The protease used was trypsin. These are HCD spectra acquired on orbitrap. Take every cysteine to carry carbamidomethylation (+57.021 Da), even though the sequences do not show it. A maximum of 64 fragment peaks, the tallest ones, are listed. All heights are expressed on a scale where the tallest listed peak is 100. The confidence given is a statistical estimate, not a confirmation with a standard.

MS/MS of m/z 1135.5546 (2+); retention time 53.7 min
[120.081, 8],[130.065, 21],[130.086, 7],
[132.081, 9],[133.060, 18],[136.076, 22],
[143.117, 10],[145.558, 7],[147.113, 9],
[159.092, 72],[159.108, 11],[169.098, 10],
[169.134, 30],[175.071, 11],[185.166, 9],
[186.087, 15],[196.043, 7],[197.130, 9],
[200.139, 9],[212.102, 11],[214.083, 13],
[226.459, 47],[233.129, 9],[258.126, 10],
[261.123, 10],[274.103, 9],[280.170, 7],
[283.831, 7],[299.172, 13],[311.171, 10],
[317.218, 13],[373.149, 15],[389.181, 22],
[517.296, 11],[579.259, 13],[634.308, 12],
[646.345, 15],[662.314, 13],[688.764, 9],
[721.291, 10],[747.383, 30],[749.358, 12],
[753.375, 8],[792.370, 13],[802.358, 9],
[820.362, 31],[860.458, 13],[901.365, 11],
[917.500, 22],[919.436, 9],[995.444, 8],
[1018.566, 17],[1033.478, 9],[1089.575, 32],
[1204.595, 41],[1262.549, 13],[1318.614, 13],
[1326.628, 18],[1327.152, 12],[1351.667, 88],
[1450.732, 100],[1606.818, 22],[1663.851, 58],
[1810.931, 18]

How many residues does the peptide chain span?
The peptide has 22 residues.

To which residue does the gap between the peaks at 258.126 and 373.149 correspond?
Observed difference: 115.023. Matching residue: aspartate (D). Residue mass: 115.027.

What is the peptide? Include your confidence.
#1 WADSFGGVVFDATGITEAEGLK - 99%

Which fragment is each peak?
y1 147.113
y3 317.218
y5 517.296
y6 646.345
y7 747.383
y8 860.458
y9 917.500
y11 1089.575
y12 1204.595
y13 1351.667
y14 1450.732
y16 1606.818
y17 1663.851
y18 1810.931
b2 258.126
b3 373.149
b7 721.291
b8 820.362
b9 919.436
y1-17 130.086
b8-18 802.358
a8 792.370
ADS internal 274.103
imm. F 120.081
imm. W 159.092